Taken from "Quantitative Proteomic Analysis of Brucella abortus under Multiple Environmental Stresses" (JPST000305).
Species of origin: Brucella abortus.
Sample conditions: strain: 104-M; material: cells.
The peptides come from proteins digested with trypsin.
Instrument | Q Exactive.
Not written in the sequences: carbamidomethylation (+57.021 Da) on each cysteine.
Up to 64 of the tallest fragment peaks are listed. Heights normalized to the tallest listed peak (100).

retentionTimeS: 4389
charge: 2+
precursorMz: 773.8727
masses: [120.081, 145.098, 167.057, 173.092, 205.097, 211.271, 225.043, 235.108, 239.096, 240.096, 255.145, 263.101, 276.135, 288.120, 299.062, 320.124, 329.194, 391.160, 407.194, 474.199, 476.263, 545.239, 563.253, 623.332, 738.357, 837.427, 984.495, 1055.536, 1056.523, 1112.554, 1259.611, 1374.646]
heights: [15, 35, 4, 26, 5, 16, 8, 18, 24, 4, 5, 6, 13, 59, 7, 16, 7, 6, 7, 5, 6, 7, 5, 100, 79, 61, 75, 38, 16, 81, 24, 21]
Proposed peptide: TADFGAFVN[Deamidated]FFGPR - high
Modifications: deamidation on N9
Share of listed intensity explained: 86%
Bonds covered: 10 of 13
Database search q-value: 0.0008
Protein match: Polyribonucleotide nucleotidyltransferase (pnp, Q57A96)
Position in protein: 634-647
Measured neutral mass: 1545.731 Da
Annotated peaks: 329.194 y3 +GPR; 476.263 y4 +F; 623.332 y5 +F; 738.357 y6 +N[Deamidated]; 837.427 y7 +V; 984.495 y8 +F; 1055.536 y9 +A; 1112.554 y10 +G; 1374.646 y12 +DF; 173.092 b2 +TA; 288.120 b3 +D; 563.253 b6 +FGA; 255.145 y2-NH3; 474.199 b5-H2O; 545.239 b6-H2O; 145.098 a2; 205.097 internal-FG; 235.108 internal-DF-CO; 263.101 internal-DF; 276.135 internal-FGA; 320.124 internal-DFG; 391.160 internal-ADFG; 120.081 F immonium